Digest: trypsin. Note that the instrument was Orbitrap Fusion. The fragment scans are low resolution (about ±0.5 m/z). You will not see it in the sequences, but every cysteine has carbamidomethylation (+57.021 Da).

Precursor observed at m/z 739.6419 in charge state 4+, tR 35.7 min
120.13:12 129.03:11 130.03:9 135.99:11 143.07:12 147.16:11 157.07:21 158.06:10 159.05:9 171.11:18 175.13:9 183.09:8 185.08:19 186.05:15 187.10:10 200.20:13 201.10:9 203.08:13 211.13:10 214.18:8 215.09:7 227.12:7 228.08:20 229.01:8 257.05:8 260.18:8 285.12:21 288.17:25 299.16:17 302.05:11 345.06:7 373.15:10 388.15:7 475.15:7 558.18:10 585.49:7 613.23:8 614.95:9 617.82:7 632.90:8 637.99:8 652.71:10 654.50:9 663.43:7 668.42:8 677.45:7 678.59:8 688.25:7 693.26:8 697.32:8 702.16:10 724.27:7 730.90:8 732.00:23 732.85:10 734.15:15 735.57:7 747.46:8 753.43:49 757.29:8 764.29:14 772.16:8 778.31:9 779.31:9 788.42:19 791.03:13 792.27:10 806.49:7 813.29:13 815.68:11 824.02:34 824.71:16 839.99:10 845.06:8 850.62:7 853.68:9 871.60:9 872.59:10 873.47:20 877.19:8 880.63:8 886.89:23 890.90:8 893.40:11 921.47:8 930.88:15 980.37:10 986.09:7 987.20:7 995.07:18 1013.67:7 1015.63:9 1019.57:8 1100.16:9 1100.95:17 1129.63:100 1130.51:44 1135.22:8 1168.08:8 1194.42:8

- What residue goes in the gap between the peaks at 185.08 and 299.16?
  The two peaks differ by 114.08; this matches asparagine (N), residue mass 114.04.

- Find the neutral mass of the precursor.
  Computed: 2954.538 Da. Method: (m/z − 1.00728) × 4.

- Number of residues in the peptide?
  26 residues in total.

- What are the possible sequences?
  AINPLLDDDDQVALSFIFDKLHSQIK
Probability correct: 99%

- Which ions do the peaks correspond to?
  y14^2+ 824.02
y12^2+ 732.00
a2 157.07
y15^2+ 873.47
y13^2+ 788.42
b2 185.08
b3 299.16
b15^2+ 791.03
imm F 120.13
y1-H2O 129.03
y1 147.16
y7 853.68
y10^2+ 614.95
b14^2+ 747.46
y20^2+ 1168.08
y2 260.18
y3 388.15
y4 475.15